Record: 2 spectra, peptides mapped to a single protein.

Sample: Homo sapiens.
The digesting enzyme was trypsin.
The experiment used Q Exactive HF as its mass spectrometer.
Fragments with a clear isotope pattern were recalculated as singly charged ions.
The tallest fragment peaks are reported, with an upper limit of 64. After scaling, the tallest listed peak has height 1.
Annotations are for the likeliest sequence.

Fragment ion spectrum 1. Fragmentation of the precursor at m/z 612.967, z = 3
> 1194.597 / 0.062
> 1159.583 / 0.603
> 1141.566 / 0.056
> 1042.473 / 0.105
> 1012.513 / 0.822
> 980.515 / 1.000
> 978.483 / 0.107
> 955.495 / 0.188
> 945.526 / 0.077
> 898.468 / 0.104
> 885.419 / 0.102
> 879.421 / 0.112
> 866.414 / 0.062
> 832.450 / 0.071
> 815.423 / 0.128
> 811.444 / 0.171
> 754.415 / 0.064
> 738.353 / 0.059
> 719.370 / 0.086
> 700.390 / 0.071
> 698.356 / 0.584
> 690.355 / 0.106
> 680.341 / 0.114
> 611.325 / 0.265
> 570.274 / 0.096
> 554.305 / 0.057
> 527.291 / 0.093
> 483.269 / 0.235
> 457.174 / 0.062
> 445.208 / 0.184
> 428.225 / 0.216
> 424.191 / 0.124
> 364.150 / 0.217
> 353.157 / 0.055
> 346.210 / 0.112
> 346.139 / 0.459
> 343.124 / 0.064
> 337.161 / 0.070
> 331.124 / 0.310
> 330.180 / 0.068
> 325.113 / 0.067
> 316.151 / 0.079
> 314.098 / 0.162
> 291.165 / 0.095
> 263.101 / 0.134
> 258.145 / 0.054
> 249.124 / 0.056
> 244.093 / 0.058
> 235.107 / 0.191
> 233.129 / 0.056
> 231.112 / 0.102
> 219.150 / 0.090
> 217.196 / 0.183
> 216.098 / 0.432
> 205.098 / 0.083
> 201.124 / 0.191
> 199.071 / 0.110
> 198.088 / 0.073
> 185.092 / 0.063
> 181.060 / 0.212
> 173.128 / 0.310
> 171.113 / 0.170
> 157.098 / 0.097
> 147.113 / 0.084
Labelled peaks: 147.11 (y1); 346.21 (y3); 483.27 (y4); 554.31 (y5); 611.33 (y6); 698.36 (y7); 811.44 (y8); 898.47 (y9); 955.50 (y10); 1012.51 (y11); 1159.58 (y12); 216.10 (b2); 331.12 (b3); 258.15 (y2-NH3); 1141.57 (y12-H2O); 866.41 (y17-H2O^2+); 198.09 (b2-H2O); 199.07 (b2-NH3); 314.10 (b3-NH3); 173.13 (int(TV-CO)); 201.12 (int(TV)); 205.10 (int(FG)); 231.11 (int(FT-H2O)); 235.11 (int(DF-CO)); 244.09 (int(QD)); 249.12 (int(FT)); 263.10 (int(DF)); 337.16 (int(HAQ)); 346.14 (int(DFT-H2O)); 353.16 (int(SGAH)); 364.15 (int(DFT))
Best hit: SQDFTVFGGSLSGAHAQK
Posterior probability: 0.99

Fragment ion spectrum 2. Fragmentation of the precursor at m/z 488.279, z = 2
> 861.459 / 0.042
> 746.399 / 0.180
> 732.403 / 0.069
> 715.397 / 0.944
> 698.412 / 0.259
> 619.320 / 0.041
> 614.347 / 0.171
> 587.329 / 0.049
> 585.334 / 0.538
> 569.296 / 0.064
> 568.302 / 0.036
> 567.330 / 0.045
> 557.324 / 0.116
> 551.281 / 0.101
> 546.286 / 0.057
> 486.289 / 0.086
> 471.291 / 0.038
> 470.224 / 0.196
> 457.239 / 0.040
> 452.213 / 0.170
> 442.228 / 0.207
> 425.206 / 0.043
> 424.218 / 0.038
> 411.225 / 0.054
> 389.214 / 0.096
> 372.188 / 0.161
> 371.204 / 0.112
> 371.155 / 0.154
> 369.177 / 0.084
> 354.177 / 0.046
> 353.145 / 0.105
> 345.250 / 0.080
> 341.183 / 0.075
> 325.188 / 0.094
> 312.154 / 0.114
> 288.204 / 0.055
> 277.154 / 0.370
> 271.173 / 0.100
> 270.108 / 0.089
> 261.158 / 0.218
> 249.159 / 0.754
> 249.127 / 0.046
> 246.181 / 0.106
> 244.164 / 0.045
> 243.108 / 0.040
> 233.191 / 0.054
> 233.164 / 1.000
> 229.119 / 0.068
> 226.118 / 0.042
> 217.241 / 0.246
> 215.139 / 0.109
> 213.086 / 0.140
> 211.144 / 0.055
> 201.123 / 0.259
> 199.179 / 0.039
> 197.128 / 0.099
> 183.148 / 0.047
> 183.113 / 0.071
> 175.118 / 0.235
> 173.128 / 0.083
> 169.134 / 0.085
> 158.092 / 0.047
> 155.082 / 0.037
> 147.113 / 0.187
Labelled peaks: 147.11 (y1); 246.18 (y2); 345.25 (y3); 557.32 (y5); 614.35 (y6); 715.40 (y7); 261.16 (b2); 233.16 (a2); 270.11 (int(GPD)); 312.15 (int(PDV)); 369.18 (int(GPDV)); 371.16 (int(TGPD)); 411.23 (int(PDVV))
Best hit: FITGPDVVK
Posterior probability: 0.99

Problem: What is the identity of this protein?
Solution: Propionyl-CoA carboxylase beta chain, mitochondrial (PCCB, P05166).

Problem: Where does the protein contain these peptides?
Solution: SQDFTVFGGSLSGAHAQK (123-140), FITGPDVVK (224-232).

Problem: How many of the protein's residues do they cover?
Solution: 27 of 539 residues; coverage 5%.